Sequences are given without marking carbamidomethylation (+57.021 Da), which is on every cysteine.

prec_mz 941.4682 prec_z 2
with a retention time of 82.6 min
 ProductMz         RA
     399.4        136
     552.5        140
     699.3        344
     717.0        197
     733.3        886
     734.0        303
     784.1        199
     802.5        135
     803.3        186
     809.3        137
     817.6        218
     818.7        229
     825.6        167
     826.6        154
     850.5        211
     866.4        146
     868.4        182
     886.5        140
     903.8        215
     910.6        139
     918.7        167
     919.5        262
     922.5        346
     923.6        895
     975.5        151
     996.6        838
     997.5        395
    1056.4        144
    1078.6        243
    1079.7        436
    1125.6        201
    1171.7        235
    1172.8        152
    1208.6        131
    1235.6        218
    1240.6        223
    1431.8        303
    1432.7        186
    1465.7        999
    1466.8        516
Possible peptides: {"LTTTPQDEPSIFTFER": "99%"}
Elemental formula: C84H128N20O29
Bond coverage: 8 of 15
Taxon: Myxococcus xanthus
Observed mass: 1880.922 Da
Order not shown by the fragments: L1-T3, P5-Q6, P9-I11, F14-R16
Marked peaks: 399.4 = b4-H2O+, 552.5 = y4+, 699.3 = y5+, 733.3 = y12++, 784.1 = y13++, 825.6 = y14-H2O++, 868.4 = b8-H2O+, 886.5 = b8+, 996.6 = y8+, 997.5 = y8+ isotope, 1125.6 = y9+, 1240.6 = y10+, 1431.8 = b13+, 1432.7 = b13+ isotope, 1465.7 = y12+, 1466.8 = y12+ isotope

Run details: Biological source: Myxococcus xanthus DK 1622. The sample: strain: DK1622; material: colony cells from interaction zone; medium: CTT agar (1.5%); pairing: wild type with wild type (non-boundary); genotype: wild type. The proteins had been digested by trypsin. Instrument: LTQ Orbitrap Velos; fragmentation: CID. Fragment tolerance: 0.5 m/z.